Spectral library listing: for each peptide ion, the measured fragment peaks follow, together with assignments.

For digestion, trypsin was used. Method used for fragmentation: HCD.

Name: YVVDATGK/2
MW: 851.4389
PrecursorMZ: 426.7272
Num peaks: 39
72.081 16 imm V
84.081 3 imm K-NH3
91.054 2
92.683 1
119.049 2
129.102 4 y(1)-H2O
130.086 1 y(1)-NH3
136.076 100 imm Y
147.044 2
147.113 2 y(1)
171.149 1 internal VV-CO
175.119 4
186.124 2 y(2)-H2O
187.071 1 internal DA
187.107 1 y(2)-NH3
190.123 1
199.144 1 internal VV
204.134 9 y(2)
207.113 11
215.103 3 internal VD
235.110 3
235.144 43 a(2)
245.077 2
257.161 1
263.138 9 b(2)
270.108 1
286.139 2 internal VDA
305.181 7 y(3)
316.114 1
373.256 2
376.218 7 y(4)
387.186 1 internal VDAT
491.246 7 y(5)
502.297 3
572.304 1 y(6)-H2O
590.313 26 y(6)
617.324 9
688.361 5
689.375 5 y(7)
Certainty: very high